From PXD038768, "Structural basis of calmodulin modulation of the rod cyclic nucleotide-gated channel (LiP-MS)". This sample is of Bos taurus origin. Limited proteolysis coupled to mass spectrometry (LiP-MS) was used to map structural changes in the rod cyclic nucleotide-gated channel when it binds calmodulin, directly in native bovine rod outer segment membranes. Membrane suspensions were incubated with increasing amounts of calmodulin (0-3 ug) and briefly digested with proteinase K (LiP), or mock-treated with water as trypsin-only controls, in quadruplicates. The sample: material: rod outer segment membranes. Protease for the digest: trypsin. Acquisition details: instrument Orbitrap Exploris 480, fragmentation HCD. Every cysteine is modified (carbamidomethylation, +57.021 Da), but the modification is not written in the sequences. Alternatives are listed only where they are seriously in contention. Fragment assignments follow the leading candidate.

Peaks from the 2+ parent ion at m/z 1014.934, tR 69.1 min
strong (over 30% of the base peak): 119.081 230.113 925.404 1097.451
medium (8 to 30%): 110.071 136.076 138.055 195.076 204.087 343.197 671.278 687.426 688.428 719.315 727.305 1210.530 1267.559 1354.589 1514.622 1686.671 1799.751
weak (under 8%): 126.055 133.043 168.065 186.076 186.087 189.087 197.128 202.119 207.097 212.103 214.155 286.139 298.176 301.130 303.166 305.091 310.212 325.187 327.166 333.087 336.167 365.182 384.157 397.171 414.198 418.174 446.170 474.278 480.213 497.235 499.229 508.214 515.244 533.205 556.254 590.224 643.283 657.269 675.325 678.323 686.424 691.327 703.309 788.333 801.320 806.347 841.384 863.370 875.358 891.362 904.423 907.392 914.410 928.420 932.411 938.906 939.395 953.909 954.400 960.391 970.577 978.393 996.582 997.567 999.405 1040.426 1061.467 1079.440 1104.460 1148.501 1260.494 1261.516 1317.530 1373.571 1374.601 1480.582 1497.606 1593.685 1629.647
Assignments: y2 (207.097), y6 (727.305), y8 (925.404), y9 (1040.426), y10 (1097.451), y11 (1210.530), y12 (1267.559), y13 (1354.589), y14 (1514.622), y15 (1629.647), y16 (1686.671), y17 (1799.751), b2 (230.113), b3 (343.197), b5 (515.244), b9 (932.411), b11 (1104.460), y2-H2O (189.087), y8-H2O (907.392), y10-H2O (1079.440), b2-H2O (212.103), b3-H2O (325.187), b5-H2O (497.235), b6-H2O (657.269), b8-H2O (801.320), b9-H2O (914.410), a2 (202.119), a9 (904.423), int LGD (286.139), int HY (301.130), int CSG (305.091), int GDC (333.087), int PTH (336.167), int YGY (384.157), int QLGD (414.198), int CSGI (418.174), int LGDC (446.170), int PTHY (499.229), int PTHYG (556.254), int PTHYGY (719.315), immonium H (110.071), immonium C(cam) (133.043), immonium Y (136.076)
First choice: TQLGDCSGIGDPTHYGYST
Reliability: 0.99
Modified residues: only the fixed ones | Molecular formula: C85H125N23O33S | Share of listed intensity explained: 62% | Bonds covered: 12 of 18 | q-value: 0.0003 | Protein: Sodium/potassium-transporting ATPase subunit beta-2 (ATP1B2, Q28030) | Position in protein: 155-173 | Cleavage: one end was not made by the enzyme